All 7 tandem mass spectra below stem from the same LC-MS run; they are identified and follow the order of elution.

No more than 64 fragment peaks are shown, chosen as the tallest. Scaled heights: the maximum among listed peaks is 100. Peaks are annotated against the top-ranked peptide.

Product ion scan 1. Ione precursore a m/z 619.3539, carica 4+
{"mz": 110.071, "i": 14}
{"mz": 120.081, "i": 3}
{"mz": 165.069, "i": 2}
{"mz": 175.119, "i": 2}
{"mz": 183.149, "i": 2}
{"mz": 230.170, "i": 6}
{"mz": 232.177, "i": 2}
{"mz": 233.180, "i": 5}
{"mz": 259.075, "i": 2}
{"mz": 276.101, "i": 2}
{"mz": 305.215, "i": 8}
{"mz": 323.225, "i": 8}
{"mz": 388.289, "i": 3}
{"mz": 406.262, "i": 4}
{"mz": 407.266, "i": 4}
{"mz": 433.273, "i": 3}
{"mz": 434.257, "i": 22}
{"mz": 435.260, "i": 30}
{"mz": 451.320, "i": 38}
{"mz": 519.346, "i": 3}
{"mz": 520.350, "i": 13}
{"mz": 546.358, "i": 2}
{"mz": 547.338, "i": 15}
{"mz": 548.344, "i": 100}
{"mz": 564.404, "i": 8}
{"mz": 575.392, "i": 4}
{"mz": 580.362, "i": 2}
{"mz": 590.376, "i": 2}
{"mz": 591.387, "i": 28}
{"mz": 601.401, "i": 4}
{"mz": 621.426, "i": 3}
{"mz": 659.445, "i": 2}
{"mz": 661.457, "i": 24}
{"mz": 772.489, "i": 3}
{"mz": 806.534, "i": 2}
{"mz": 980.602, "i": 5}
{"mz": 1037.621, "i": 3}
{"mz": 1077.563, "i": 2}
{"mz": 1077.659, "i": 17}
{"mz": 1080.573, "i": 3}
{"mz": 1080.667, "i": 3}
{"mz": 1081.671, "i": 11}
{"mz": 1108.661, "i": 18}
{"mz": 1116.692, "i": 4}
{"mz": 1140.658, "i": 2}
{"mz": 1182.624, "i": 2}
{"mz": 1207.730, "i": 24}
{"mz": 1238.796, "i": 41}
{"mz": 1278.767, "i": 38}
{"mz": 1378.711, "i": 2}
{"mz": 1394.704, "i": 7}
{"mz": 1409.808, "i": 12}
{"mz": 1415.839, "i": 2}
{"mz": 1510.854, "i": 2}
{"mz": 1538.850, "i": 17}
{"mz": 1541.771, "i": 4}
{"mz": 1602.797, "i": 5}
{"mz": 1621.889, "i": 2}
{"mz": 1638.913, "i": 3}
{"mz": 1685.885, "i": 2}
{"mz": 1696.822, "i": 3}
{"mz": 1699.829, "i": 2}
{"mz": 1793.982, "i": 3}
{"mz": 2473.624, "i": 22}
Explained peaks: 305.215 [intact tag], 451.320 [y1], 564.404 [y2], 661.457 [y3], 772.489 [y4-NH3], 980.602 [b3], 1037.621 [b4], 1080.667 [a5], 1108.661 [b5], 1207.730 [b6], 1278.767 [b7], 1409.808 [b8], 1510.854 [a9], 1538.850 [b9], 1621.889 [b10-CH4SO], 1685.885 [b10]
First choice: [TMTpro]-K[TMTpro]QDGAVAMEM[Oxidation]QPLK[TMTpro]
Assignment confidence: strong, 95%
Mods: a TMTpro tag on the N-terminus, a TMTpro tag on K1, oxidation on M10 and a TMTpro tag on K14
Formula: C89[13C]21H187N21[15N]6O31S2

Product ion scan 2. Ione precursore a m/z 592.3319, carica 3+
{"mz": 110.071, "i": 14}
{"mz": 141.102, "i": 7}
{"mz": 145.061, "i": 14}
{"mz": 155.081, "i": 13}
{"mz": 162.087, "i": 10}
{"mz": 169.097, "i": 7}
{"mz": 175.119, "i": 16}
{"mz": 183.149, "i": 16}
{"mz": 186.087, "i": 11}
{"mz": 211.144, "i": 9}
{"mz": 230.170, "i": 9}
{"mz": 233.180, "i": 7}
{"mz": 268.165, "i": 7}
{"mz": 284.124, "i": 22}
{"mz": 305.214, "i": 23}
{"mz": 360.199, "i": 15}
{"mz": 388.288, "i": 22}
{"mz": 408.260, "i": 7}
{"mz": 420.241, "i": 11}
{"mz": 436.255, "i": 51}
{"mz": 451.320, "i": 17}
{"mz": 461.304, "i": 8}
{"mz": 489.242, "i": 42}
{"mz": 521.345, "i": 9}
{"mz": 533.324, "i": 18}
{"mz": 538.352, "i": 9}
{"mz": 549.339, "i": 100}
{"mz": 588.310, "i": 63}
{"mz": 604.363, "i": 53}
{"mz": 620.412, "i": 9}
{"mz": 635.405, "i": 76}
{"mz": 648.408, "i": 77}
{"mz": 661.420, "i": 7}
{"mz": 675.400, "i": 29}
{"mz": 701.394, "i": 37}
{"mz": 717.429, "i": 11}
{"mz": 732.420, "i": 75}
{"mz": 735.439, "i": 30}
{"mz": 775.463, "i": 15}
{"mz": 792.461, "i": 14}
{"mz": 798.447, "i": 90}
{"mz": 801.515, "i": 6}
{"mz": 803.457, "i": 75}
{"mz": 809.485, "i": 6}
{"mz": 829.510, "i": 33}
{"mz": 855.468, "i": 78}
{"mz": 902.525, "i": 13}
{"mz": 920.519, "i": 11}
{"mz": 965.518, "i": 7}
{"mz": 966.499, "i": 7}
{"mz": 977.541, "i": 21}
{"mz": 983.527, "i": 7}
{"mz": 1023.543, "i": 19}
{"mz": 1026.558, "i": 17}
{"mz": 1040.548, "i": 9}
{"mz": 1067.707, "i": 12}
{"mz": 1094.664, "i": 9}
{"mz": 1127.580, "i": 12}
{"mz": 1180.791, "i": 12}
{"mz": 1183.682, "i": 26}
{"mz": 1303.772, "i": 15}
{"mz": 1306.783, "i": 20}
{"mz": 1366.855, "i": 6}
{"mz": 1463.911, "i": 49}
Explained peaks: 145.061 [internal SG], 155.081 [internal GP], 175.119 [y1], 183.149 [internal PL-CO], 186.087 [internal GQ], 211.144 [internal PL], 268.165 [internal GPL], 305.214 [intact tag], 360.199 [y3], 408.260 [a1], 436.255 [b1], 489.242 [y4], 521.345 [a2], 549.339 [b2], 588.310 [y5], 620.412 [a3], 648.408 [b3], 701.394 [y6], 717.429 [b4-H2O], 735.439 [b4], 792.461 [b5], 798.447 [y7], 855.468 [y8], 920.519 [b6], 965.518 [y9-H2O], 966.499 [y9-NH3], 977.541 [b7], 983.527 [y9], 1040.548 [y10], 1127.580 [y11]
First choice: [TMTpro]-MLVSGQGPLVENAR
Assignment confidence: very strong, 99%
Mods: a TMTpro tag on the N-terminus
Formula: C70[13C]7H132N20[15N]2O23S

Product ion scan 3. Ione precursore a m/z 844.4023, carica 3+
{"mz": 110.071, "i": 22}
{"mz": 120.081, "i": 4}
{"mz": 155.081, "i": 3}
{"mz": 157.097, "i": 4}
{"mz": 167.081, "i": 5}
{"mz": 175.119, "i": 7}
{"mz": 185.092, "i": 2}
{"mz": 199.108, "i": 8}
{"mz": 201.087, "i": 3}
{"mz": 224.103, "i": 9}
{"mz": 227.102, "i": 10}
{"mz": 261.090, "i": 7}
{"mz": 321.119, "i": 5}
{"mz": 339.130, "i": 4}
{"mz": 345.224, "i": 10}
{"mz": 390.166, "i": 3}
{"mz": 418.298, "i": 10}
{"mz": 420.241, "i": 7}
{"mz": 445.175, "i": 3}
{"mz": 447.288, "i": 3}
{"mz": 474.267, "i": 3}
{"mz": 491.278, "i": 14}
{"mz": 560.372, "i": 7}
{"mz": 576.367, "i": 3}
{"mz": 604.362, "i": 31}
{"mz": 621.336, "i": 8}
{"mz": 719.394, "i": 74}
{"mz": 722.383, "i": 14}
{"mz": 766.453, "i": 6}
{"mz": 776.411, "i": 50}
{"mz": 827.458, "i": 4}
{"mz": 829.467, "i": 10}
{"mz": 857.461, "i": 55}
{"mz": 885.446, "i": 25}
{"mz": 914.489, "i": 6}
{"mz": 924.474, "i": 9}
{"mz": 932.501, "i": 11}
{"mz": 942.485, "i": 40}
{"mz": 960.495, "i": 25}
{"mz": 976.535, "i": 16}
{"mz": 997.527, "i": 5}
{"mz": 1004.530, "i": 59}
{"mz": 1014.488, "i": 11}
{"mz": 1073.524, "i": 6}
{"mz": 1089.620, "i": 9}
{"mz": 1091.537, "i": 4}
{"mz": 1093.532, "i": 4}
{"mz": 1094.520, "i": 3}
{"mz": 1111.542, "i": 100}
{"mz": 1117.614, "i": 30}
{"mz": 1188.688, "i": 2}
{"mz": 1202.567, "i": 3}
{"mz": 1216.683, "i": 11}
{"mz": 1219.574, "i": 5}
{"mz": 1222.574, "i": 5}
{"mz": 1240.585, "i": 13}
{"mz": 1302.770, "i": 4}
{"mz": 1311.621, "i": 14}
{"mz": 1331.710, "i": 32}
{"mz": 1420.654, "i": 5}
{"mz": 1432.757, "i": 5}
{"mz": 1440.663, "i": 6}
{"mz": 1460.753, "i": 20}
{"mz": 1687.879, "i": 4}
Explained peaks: 120.081 [immonium F], 155.081 [internal GP], 157.097 [internal PS-CO], 167.081 [internal PS-H2O], 175.119 [y1], 185.092 [internal PS], 199.108 [internal EP-CO], 201.087 [internal EA], 227.102 [internal EP], 261.090 [internal ME], 345.224 [y3], 390.166 [internal PEY], 420.241 [b1], 445.175 [internal PSME], 474.267 [y4], 491.278 [b2], 576.367 [a3], 604.362 [b3], 621.336 [y5], 719.394 [b4], 722.383 [y6], 776.411 [b5], 885.446 [y7], 932.501 [a7], 942.485 [b7-H2O], 960.495 [b7], 1014.488 [y8], 1073.524 [b8-H2O], 1091.537 [b8], 1093.532 [y9-H2O], 1094.520 [y9-NH3], 1111.542 [y9], 1202.567 [b9-H2O], 1222.574 [y10-H2O], 1240.585 [y10], 1311.621 [y11], 1420.654 [b11], 1440.663 [y12]
First choice: [TMTpro]-DALDGPSMEAEPEYTFEGLR
Assignment confidence: very strong, 99%
Mods: a TMTpro tag on the N-terminus
Formula: C104[13C]7H168N24[15N]2O39S

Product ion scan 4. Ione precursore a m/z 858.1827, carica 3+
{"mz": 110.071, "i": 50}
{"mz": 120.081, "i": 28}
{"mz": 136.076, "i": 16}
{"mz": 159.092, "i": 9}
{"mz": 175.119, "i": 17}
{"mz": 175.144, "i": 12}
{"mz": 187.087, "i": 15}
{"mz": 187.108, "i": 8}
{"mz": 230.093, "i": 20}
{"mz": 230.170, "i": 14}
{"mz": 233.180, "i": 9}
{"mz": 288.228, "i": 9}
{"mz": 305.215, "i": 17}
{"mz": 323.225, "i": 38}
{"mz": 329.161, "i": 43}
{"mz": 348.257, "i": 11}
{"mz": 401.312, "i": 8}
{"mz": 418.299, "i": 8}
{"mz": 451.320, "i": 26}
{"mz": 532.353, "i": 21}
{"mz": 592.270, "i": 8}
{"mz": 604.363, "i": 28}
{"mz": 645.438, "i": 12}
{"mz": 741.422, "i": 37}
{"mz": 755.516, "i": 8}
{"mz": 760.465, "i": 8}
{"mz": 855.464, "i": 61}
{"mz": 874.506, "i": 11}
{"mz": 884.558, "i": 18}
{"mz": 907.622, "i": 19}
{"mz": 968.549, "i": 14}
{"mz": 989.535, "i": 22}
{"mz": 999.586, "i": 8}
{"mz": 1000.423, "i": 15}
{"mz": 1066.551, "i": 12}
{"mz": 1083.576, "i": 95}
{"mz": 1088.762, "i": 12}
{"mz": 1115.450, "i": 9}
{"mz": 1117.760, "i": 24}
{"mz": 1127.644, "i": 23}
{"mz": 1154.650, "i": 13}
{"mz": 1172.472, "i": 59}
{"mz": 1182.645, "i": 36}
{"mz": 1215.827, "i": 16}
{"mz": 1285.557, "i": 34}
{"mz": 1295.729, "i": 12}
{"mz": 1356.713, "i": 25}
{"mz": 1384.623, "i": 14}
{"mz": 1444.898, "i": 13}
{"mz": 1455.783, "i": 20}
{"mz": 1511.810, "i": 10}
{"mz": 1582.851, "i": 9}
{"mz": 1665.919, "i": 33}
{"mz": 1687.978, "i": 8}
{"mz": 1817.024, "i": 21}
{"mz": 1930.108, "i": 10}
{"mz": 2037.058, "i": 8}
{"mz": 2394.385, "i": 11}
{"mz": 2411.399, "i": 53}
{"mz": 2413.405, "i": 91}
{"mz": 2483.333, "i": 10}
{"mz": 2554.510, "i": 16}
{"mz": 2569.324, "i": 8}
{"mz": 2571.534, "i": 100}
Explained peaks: 175.119 [y1], 305.215 [intact tag], 755.516 [y7], 884.558 [y8], 907.622 [b3], 999.586 [y9], 1117.760 [b5], 1127.644 [y10], 1356.713 [y12], 1455.783 [y13], 1665.919 [y15]
First choice: [TMTpro]-GK[TMTpro]LPIVNDQDELVAIIAR
Assignment confidence: strong, 90%
Mods: a TMTpro tag on the N-terminus and a TMTpro tag on K2
Formula: C103[13C]14H200N26[15N]4O33

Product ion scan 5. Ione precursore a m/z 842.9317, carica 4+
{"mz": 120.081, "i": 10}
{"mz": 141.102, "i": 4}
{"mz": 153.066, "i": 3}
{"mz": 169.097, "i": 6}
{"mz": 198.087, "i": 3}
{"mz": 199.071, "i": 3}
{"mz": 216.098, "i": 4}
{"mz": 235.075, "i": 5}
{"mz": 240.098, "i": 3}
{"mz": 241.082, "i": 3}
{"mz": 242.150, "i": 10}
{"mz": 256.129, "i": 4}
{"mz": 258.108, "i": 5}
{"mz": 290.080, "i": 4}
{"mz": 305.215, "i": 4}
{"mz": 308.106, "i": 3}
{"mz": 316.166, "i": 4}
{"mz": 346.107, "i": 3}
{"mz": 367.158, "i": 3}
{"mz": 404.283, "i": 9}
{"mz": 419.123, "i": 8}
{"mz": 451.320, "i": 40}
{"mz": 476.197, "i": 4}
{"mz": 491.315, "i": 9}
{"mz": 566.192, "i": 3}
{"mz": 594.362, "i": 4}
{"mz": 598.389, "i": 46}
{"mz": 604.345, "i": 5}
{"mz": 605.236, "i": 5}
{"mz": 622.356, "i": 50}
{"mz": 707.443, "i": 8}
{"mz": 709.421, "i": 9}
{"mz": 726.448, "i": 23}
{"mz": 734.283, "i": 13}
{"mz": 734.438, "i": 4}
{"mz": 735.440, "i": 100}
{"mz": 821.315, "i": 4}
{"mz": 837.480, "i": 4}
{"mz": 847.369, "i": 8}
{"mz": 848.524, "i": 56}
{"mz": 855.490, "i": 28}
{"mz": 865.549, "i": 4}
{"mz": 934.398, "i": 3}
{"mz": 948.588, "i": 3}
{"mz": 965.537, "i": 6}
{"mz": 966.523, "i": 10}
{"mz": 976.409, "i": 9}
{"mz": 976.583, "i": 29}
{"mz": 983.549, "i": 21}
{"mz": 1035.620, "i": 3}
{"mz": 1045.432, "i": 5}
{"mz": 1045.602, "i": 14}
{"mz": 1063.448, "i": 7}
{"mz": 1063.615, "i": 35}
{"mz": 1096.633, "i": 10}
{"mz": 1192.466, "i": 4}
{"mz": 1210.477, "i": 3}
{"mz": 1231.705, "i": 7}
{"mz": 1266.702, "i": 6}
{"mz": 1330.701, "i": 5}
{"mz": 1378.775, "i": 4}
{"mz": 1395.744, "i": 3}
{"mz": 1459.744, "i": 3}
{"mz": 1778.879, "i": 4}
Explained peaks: 120.081 [immonium F], 141.102 [internal PA-CO], 169.097 [internal PA], 198.087 [internal QS-H2O], 216.098 [internal QS], 235.075 [internal SM[Oxidation]], 240.098 [internal QE-H2O], 242.150 [internal LQ], 256.129 [internal SPA], 258.108 [internal QE], 290.080 [internal C[Carbamidomethyl]E], 305.215 [intact tag], 308.106 [internal FC[Carbamidomethyl]], 316.166 [internal PAF], 404.283 [b1], 419.123 [internal C[Carbamidomethyl]EE], 451.320 [y1], 476.197 [internal PAFC[Carbamidomethyl]], 491.315 [b2], 566.192 [internal FC[Carbamidomethyl]EE], 594.362 [a3], 598.389 [y2], 604.345 [b3-H2O], 605.236 [internal PAFC[Carbamidomethyl]E], 622.356 [b3], 707.443 [a4], 709.421 [y3-NH3], 726.448 [y3], 734.283 [internal PAFC[Carbamidomethyl]EE], 735.440 [b4], 837.480 [y4-H2O], 848.524 [b5], 855.490 [y4], 948.588 [a6], 965.537 [y5-H2O], 966.523 [y5-NH3], 976.583 [b6], 983.549 [y5], 1035.620 [a7], 1045.602 [b7-H2O], 1063.615 [b7], 1096.633 [y6], 1231.705 [b9], 1266.702 [y8-CH4SO], 1330.701 [y8], 1378.775 [b10], 1395.744 [y9-CH4SO], 1459.744 [y9], 1778.879 [b13-H2O]
First choice: [TMTpro]-VSMILQSPAFC[Carbamidomethyl]EELESM[Oxidation]IQEQFK[TMTpro]
Assignment confidence: very strong, 99%
Mods: a TMTpro tag on the N-terminus, carbamidomethylation on C11, oxidation on M17 and a TMTpro tag on K23
Formula: C136[13C]14H240N30[15N]4O46S3

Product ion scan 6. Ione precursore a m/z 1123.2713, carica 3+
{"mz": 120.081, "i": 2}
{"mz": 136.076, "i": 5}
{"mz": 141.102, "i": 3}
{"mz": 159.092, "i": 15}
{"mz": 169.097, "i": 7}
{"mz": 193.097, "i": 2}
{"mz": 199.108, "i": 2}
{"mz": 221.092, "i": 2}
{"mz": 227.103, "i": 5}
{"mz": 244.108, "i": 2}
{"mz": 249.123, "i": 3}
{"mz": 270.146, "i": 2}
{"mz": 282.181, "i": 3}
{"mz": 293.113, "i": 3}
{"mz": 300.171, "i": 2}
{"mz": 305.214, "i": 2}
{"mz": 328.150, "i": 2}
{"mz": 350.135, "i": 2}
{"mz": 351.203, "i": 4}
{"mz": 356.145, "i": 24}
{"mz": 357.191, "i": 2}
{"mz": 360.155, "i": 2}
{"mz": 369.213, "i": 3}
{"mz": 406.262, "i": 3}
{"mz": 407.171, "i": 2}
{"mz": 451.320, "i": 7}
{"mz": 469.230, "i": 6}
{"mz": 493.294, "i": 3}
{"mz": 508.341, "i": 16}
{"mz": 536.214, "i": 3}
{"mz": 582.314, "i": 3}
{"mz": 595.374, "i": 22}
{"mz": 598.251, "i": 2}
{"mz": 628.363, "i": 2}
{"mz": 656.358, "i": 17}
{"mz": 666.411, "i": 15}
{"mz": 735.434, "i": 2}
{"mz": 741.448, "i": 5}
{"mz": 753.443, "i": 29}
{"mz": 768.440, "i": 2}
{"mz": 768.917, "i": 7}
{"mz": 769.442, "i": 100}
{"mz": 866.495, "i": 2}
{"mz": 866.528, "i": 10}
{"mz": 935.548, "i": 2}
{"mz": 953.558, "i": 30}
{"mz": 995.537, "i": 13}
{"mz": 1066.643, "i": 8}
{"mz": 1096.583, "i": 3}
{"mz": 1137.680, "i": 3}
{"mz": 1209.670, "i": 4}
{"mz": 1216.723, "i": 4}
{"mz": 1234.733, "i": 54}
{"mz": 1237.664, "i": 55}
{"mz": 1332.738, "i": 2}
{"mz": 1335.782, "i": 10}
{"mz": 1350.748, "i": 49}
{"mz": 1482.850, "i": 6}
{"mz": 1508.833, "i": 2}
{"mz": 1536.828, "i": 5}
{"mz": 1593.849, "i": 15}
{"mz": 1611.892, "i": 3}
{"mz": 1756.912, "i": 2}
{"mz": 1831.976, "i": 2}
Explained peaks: 120.081 [immonium F], 136.076 [immonium Y], 141.102 [internal PA-CO], 159.092 [immonium W], 169.097 [internal PA], 193.097 [internal GY-CO], 199.108 [internal TP], 221.092 [internal GY], 227.103 [internal PE], 244.108 [internal WG], 249.123 [internal FT], 270.146 [internal TPA], 282.181 [internal PAI], 293.113 [internal YE], 300.171 [internal LW], 305.214 [intact tag], 350.135 [internal GYE], 356.145 [internal PEE], 357.191 [internal LWG], 369.213 [internal PAIS], 406.262 [b1], 407.171 [internal WGY], 451.320 [y1], 469.230 [internal LPEE], 493.294 [b2], 508.341 [y2], 536.214 [internal WGYE], 582.314 [internal PEEIL], 595.374 [y3], 628.363 [a3], 656.358 [b3], 666.411 [y4], 735.434 [y5-H2O], 741.448 [a4], 753.443 [y5], 769.442 [b4], 866.495 [b5], 866.528 [y6], 935.548 [y7-H2O], 953.558 [y7], 995.537 [b6], 1066.643 [y8], 1137.680 [y9], 1209.670 [a8], 1216.723 [y10-H2O], 1234.733 [y10], 1237.664 [b8], 1332.738 [b9-H2O], 1335.782 [y11], 1350.748 [b9], 1482.850 [y12], 1508.833 [a10], 1536.828 [b10], 1593.849 [b11], 1611.892 [y13], 1756.912 [b12], 1831.976 [y15]
First choice: [TMTpro]-TSYLPEEILWGYEFTPAISLSASGK[TMTpro]
Assignment confidence: very strong, 99%
Mods: a TMTpro tag on the N-terminus and a TMTpro tag on K25
Formula: C145[13C]14H241N29[15N]4O46

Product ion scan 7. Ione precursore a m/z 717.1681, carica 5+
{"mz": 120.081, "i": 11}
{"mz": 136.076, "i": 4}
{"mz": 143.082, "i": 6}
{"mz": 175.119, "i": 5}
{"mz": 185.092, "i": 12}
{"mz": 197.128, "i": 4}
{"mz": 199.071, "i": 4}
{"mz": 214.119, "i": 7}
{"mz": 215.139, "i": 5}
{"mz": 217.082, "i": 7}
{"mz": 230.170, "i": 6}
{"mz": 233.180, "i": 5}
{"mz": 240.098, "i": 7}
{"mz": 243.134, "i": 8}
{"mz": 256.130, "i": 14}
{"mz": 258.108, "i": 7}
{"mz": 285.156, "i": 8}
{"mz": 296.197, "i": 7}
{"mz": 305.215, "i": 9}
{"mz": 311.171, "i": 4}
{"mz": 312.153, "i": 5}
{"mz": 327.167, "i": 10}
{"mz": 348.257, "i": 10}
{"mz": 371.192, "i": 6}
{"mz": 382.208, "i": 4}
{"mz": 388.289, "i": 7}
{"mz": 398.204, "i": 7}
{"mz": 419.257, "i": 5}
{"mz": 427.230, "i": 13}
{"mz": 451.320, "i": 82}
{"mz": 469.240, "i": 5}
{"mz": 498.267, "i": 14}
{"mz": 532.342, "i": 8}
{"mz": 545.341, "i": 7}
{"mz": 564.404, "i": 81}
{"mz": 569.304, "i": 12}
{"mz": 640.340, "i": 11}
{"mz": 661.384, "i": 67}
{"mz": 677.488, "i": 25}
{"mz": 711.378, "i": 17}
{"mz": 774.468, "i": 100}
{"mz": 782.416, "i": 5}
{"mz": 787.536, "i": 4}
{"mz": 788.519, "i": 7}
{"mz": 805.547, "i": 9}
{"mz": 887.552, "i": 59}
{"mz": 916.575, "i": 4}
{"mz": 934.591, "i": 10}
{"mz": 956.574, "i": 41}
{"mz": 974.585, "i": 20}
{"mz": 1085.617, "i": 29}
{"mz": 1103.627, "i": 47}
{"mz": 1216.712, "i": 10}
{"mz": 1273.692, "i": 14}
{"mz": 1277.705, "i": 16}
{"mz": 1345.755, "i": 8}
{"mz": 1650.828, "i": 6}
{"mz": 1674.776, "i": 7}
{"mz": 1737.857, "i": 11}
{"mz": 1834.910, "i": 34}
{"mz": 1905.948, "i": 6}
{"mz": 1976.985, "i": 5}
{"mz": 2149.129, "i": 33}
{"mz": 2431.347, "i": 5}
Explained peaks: 185.092 [b2], 256.130 [b3], 305.215 [intact tag], 327.167 [b4], 398.204 [b5], 451.320 [y1], 469.240 [b6], 1650.828 [y13], 1737.857 [y14], 1834.910 [y15], 1905.948 [y16], 1976.985 [y17]
First choice: [Acetyl]-AAAAAAAAAAAAAAAAAAAAAAAAPSGGGGGEEERLEEK[TMTpro]
Assignment confidence: strong, 90%
Mods: acetylation on the N-terminus and a TMTpro tag on K39
Formula: C143[13C]7H246N44[15N]2O55

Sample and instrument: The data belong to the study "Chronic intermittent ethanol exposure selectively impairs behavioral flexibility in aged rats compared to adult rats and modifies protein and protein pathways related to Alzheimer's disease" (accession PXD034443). Organism: Rattus norvegicus. Experimental condition: material: hippocampus; time: aged (70 weeks old at start); tmt mix: ethanol gavage and water gavage rats; fraction: 8. Enzymatic digestion was performed using trypsin. Mass spectrometer used: Q Exactive HF.